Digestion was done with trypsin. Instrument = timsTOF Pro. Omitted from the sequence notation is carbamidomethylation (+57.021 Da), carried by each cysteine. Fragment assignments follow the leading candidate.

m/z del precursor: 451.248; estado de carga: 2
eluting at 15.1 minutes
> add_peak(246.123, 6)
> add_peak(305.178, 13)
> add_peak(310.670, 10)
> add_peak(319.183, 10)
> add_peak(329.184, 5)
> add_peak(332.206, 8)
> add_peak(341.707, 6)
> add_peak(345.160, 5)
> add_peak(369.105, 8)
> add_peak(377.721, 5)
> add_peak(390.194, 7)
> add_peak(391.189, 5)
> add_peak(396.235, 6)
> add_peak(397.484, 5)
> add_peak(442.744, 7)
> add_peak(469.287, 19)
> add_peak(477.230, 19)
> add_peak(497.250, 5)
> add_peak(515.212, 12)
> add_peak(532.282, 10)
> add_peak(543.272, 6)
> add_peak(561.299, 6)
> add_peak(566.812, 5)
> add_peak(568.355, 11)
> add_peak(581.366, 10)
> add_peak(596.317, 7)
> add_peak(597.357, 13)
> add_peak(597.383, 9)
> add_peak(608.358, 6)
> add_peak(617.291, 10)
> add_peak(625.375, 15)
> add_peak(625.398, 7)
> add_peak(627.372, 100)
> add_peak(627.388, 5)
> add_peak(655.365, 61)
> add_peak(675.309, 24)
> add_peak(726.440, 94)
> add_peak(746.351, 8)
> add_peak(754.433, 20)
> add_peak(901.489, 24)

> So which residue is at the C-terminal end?
E (glutamate).

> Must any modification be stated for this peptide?
Negative.

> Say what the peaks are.
319.183 b5-H2O++, 377.721 b6++, 469.287 b4, 617.291 y5, 627.372 a5, 655.365 b5, 726.440 a6, 754.433 b6, 901.489 prec

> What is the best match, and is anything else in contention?
RKPSWVE
ID confidence: probable

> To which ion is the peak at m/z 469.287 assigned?
m/z 469.287: b4, the first 4 residues (RKPS), charge 1+.